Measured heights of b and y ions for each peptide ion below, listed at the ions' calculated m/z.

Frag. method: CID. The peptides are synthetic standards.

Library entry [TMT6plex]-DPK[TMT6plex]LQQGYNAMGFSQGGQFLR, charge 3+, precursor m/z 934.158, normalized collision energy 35
345.197 26 [b1]
400.258 3 [b3++]
435.271 2 [y3]
456.800 5 [b4++]
520.829 12 [b5++]
563.330 2 [y4]
584.858 10 [b6++]
613.369 9 [b7++]
614.301 6 [y11++]
620.352 4 [y5]
677.373 11 [y6]
694.901 18 [b8++]
751.922 49 [b9++]
787.441 28 [b10++]
788.372 38 [y14++]
799.508 3 [b3]
805.432 8 [y7]
816.883 1 [y15++]
852.961 31 [b11++]
881.472 24 [b12++]
892.464 24 [y8]
912.592 15 [b4]
955.006 13 [b13++]
998.522 6 [b14++]
1039.532 9 [y9]
1040.651 10 [b5]
1062.551 7 [b15++]
1091.062 3 [b16++]
1096.553 37 [y10]
1119.573 3 [b17++]
1168.709 3 [b6]
1180.113 1 [y19++]
1183.602 8 [b18++]
1225.730 2 [b7]
1227.594 18 [y11]
1228.639 100 [y20++]
1257.136 3 [b19++]
1298.631 10 [y12]
1313.678 5 [b20++]
1388.794 2 [b8]
1412.674 9 [y13]
1502.837 1 [b9]
1575.737 2 [y14]
1632.759 5 [y15]
1760.817 2 [y16]
1761.936 2 [b12]

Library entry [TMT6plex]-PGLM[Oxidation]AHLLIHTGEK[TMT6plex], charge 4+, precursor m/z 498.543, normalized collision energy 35
332.197 8 [y4++]
376.276 17 [y1]
380.571 3 [y8+++]
384.244 6 [b2]
400.727 3 [y5++]
426.734 19 [b6++]
443.595 17 [b10+++]
449.936 3 [y10+++]
457.269 8 [y6++]
483.276 100 [b7++]
505.318 19 [y2]
513.811 3 [y7++]
539.818 28 [b8++]
562.340 31 [y3]
570.353 14 [y8++]
596.360 17 [b9++]
638.882 3 [y9++]
644.364 6 [b4]
663.387 11 [y4]
664.889 17 [b10++]
674.401 6 [y10++]
715.401 8 [b5]

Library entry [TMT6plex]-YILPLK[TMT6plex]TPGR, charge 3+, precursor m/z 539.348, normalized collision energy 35
175.119 14 [y1]
329.193 26 [y3]
393.234 44 [b1]
394.253 16 [y5++]
430.241 14 [y4]
450.795 2 [y6++]
499.321 63 [y7++]
506.318 77 [b2]
555.863 58 [y8++]
593.902 70 [b6++]
612.406 51 [y9++]
619.402 74 [b3]
644.426 100 [b7++]
716.454 2 [b4]
721.463 74 [b9++]
787.499 7 [y5]
829.539 7 [b5]
997.636 28 [y7]
1110.720 2 [y8]

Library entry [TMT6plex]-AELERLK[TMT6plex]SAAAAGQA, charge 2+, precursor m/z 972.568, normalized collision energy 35
301.207 2 [b1]
417.209 1 [y5]
430.250 5 [b2]
543.334 3 [b3]
559.283 1 [y7]
636.883 5 [y11++]
646.315 1 [y8]
649.913 8 [b7++]
672.377 10 [b4]
693.429 4 [b8++]
701.404 7 [y12++]
728.948 12 [b9++]
757.946 12 [y13++]
764.467 24 [b10++]
799.985 50 [b11++]
822.468 4 [y14++]
828.478 6 [b5]
835.504 39 [b12++]
864.014 21 [b13++]
928.044 100 [b14++]
941.562 23 [b6]
1003.573 3 [y9]
1116.657 4 [y10]
1272.759 8 [y11]
1298.820 4 [b7]
1385.852 2 [b8]
1401.801 2 [y12]
1456.889 2 [b9]
1514.885 3 [y13]
1527.926 3 [b10]
1598.963 3 [b11]
1643.928 1 [y14]
1670.000 2 [b12]
1727.022 2 [b13]

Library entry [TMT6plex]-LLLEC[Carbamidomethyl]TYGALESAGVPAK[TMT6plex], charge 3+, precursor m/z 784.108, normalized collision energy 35
376.276 6 [y1]
544.366 100 [y3]
569.422 2 [b3]
643.434 6 [y4]
700.456 18 [y5]
746.914 14 [y13++]
771.493 3 [y6]
858.525 3 [y7]
1122.607 3 [b7]
1250.665 5 [b9]
1363.749 2 [b10]

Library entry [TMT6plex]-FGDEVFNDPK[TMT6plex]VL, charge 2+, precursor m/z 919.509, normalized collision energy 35
377.239 2 [b1]
434.260 1 [b2]
549.287 23 [b3]
588.428 2 [y3]
678.330 10 [b4]
685.481 100 [y4]
777.398 8 [b5]
800.508 2 [y5]
804.427 15 [b10++]
853.961 17 [b11++]
924.466 3 [b6]
1038.509 5 [b7]
1061.619 5 [y7]
1153.536 97 [b8]
1160.688 3 [y8]
1289.730 10 [y9]
1461.779 2 [y11]

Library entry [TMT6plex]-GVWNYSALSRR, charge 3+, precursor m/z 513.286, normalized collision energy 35
175.119 21 [y1]
266.172 6 [y4++]
287.192 6 [b1]
301.690 9 [y5++]
331.220 5 [y2]
345.206 10 [y6++]
386.260 36 [b2]
418.252 20 [y3]
426.738 10 [y7++]
483.759 11 [y8++]
531.336 13 [y4]
572.339 23 [b3]
576.799 10 [y9++]
602.373 18 [y5]
626.333 6 [y10++]
682.370 100 [b10++]
686.382 87 [b4]
689.405 18 [y6]
849.446 11 [b5]
852.469 2 [y7]
936.478 4 [b6]
1007.515 8 [b7]
1120.599 2 [b8]
1207.631 1 [b9]

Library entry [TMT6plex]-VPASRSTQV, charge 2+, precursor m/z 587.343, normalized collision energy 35
329.239 41 [b1]
370.734 4 [b5++]
414.250 2 [b6++]
423.227 1 [y8++]
464.774 2 [b7++]
497.328 3 [b3]
528.804 7 [b8++]
748.395 1 [y7]
827.494 2 [b6]
845.448 100 [y8]

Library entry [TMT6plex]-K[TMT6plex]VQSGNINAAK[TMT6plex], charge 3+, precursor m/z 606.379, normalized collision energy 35
294.218 3 [b1++]
343.752 10 [b2++]
373.242 3 [y5++]
376.276 42 [y1]
407.781 22 [b3++]
430.264 6 [y6++]
447.313 51 [y2]
451.297 15 [b4++]
458.774 5 [y7++]
479.808 14 [b5++]
502.290 4 [y8++]
518.350 54 [y3]
536.829 100 [b6++]
566.320 9 [y9++]
587.428 19 [b1]
593.371 84 [b7++]
615.854 9 [y10++]
632.393 80 [y4]
650.393 87 [b8++]
686.497 68 [b2]
721.430 21 [b10++]
745.477 13 [y5]
814.555 9 [b3]
859.520 2 [y6]
901.587 4 [b4]
916.541 8 [y7]
958.609 5 [b5]
1003.573 8 [y8]
1072.651 9 [b6]
1131.632 5 [y9]
1230.700 3 [y10]
1299.779 3 [b8]
1441.853 2 [b10]

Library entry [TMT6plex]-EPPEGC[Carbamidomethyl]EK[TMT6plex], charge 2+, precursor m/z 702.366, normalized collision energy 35
359.213 48 [b1]
361.689 1 [y4++]
376.276 13 [y1]
426.210 2 [y5++]
456.266 5 [b2]
474.737 10 [y6++]
505.318 5 [y2]
523.263 79 [y7++]
553.318 2 [b3]
665.349 3 [y3]
682.361 4 [b4]
722.370 18 [y4]
851.413 5 [y5]
899.413 2 [b6]
948.466 8 [y6]
1028.456 4 [b7]
1045.519 100 [y7]

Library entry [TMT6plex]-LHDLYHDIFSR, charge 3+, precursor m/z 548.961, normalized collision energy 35
175.119 10 [y1]
240.660 5 [b2++]
262.151 6 [y2]
298.174 40 [b3++]
319.169 1 [y5++]
343.254 9 [b1]
354.716 33 [b4++]
387.698 100 [y6++]
409.219 31 [y3]
436.247 11 [b5++]
469.230 22 [y7++]
480.313 11 [b2]
504.777 28 [b6++]
522.303 86 [y4]
525.772 85 [y8++]
562.290 57 [b7++]
583.285 4 [y9++]
595.340 93 [b3]
618.832 20 [b8++]
637.330 90 [y5]
651.815 8 [y10++]
692.367 5 [b9++]
708.424 35 [b4]
735.883 8 [b10++]
774.389 48 [y6]
871.488 52 [b5]
937.453 13 [y7]

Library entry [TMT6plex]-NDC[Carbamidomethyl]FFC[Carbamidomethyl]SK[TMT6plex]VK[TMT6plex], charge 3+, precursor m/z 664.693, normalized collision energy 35
344.213 5 [b1]
376.276 18 [y1]
416.805 3 [y3++]
459.240 35 [b2]
460.321 11 [y4++]
475.344 9 [y2]
540.336 6 [y5++]
613.870 17 [y6++]
619.271 5 [b3]
687.404 4 [y7++]
759.368 14 [b8++]
766.339 8 [b4]
767.420 67 [y8++]
808.902 12 [b9++]
824.933 15 [y9++]
832.602 9 [y3]
913.408 5 [b5]
919.634 100 [y4]
1073.438 2 [b6]
1079.665 2 [y5]
1160.470 1 [b7]

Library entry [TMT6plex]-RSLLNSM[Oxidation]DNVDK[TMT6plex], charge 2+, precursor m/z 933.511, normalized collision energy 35
376.276 100 [y1]
704.414 88 [y4]
745.877 12 [b11++]
1162.609 50 [b8]
1490.747 62 [b11]

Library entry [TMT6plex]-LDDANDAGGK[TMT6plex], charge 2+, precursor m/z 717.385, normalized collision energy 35
343.254 10 [b1]
376.276 12 [y1]
431.235 1 [y7++]
433.297 8 [y2]
458.281 40 [b2]
488.749 4 [y8++]
490.319 15 [y3]
546.262 3 [y9++]
561.356 100 [y4]
573.308 82 [b3]
644.345 8 [b4]
676.383 15 [y5]
758.388 6 [b5]
790.426 12 [y6]
861.463 78 [y7]
873.415 89 [b6]
944.452 14 [b7]
976.490 36 [y8]
1001.474 8 [b8]
1058.495 5 [b9]
1091.517 16 [y9]